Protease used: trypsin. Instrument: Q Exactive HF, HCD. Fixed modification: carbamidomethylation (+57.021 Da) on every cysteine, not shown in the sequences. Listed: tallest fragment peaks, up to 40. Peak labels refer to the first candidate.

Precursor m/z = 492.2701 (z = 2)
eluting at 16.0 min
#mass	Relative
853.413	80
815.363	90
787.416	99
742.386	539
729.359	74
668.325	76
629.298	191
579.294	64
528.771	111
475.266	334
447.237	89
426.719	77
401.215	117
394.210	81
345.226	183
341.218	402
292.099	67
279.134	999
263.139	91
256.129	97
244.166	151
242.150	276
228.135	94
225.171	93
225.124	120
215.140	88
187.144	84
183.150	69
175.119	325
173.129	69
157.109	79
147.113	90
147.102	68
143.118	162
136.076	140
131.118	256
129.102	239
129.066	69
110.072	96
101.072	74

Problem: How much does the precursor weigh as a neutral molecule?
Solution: Applying (m/z − 1.00728) × 2 yields 982.526 Da.

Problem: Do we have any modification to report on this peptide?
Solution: No modification to report.

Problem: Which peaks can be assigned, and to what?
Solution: 742.386 [y(6)], 175.119 [y(1)], 242.150 [b(2)], 629.298 [y(5)], 225.124 [b(2)-NH3], 401.215 [y(3)], 853.413 [y(7)-NH3], 157.109 [y(1)-H2O], 426.719 [y(7)-H2O 2+], 101.072 [imm. Q]

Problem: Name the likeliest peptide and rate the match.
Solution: LQINNPER - 0.98

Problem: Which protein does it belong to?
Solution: Uncharacterized protein (CHLRE_07g354850v5, A0A2K3DLM1), residues 647 to 654.